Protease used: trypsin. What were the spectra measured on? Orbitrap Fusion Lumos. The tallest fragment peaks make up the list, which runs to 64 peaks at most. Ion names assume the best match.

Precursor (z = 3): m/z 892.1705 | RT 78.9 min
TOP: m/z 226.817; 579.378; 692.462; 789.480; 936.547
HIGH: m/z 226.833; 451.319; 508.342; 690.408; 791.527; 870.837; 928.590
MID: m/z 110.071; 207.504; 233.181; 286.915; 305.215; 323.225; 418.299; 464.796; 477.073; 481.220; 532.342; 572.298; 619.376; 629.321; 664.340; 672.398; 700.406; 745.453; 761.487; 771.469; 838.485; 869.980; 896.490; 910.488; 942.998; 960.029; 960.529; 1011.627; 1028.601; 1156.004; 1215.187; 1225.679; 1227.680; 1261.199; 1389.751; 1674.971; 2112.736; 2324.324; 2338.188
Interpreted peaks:
* 451.319 = y_1 +K[TMTpro]
* 508.342 = y_2 +G
* 579.378 = y_3 +A
* 692.462 = y_4 +I
* 791.527 = y_5 +V
* 928.590 = y_6 +H
* 464.796 = y_6^2
* 700.406 = y_11^2
* 869.980 = y_15^2
* 418.299 = b_1 +[TMTpro]-L
* 532.342 = b_2 +N
* 619.376 = b_3 +S
* 690.408 = b_4 +A
* 789.480 = b_5 +V
* 936.547 = b_6 +F
* 1389.751 = b_12
* 1011.627 = y_7-CH4SO
* 1674.971 = y_15-CH4SO
* 672.398 = b_4-H2O
* 771.469 = b_5-H2O
* 761.487 = a_5
* 870.837 = p-CH4SO^3
* 110.071 = imm. H
* 305.215 = tag ion
Top hit: [TMTpro]-LNSAVFPGGQGGPLM[Oxidation]HVIAGK[TMTpro]
Certainty: 99%
Other contenders: none
Modifications: a TMTpro tag on the N-terminus, oxidation on M15 and a TMTpro tag on K21 | Theoretical neutral mass: 2673.4922 Da | Error: -0.9 ppm | Residues the ladder does not order: P7-Q10, P13-M15